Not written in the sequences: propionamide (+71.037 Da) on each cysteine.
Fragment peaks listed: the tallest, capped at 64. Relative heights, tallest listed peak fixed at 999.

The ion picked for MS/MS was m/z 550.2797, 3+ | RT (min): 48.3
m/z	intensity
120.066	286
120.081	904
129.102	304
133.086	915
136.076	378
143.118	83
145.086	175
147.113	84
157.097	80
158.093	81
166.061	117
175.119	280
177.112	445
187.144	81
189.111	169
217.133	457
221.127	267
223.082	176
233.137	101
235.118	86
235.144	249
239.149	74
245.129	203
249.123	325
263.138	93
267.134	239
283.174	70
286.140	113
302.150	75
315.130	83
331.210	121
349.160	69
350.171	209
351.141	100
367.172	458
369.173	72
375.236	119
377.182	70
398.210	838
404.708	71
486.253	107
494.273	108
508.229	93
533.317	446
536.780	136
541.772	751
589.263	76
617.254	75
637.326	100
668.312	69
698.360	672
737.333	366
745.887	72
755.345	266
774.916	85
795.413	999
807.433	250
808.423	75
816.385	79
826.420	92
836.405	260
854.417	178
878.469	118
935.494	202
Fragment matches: y7 = 795.41 | immonium F = 120.08 | y7 2+ = 398.21 | y6 = 698.36 | b3 = 367.17 | int PF-CO = 217.13 | immonium Y = 136.08 | b7-H2O = 737.33 | int GV-CO = 129.10 | y1 = 175.12 | b7 = 755.35 | b8-H2O = 836.41 | int PF = 245.13 | b8 = 854.42 | y3 = 331.21 | y4 = 494.27 | a8 = 826.42 | int HP = 235.12 | y1-NH3 = 158.09 | int GV = 157.10 | int PFG = 302.15 | b7-H2O 2+ = 369.17 | int GYGV = 377.18 | b6 = 668.31 | b3-H2O = 349.16
Proposed peptide: TQHPFGSVPFGYGVR
Confidence: confident
Modified residues: none
Molecular formula: C77H109N21O20
Theoretical neutral mass: 1647.8158 Da
Error: +0.9 ppm
Share of listed intensity explained: 51%
Cleavages seen: 8 of 14
Source protein: Cytochrome P450 family 27 subfamily A member 1 (CYP27A1, F6QQE8)
Protein positions: 466-480
Organism: Bos taurus
Order not shown by the fragments: T1-H3, P4-G6, F10-G11, G13-V14

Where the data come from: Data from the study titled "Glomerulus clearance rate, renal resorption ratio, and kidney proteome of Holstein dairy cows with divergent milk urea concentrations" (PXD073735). This sample is of Bos taurus origin. Peptides were produced with trypsin as the protease. Instrument for these spectra: Q Exactive HF.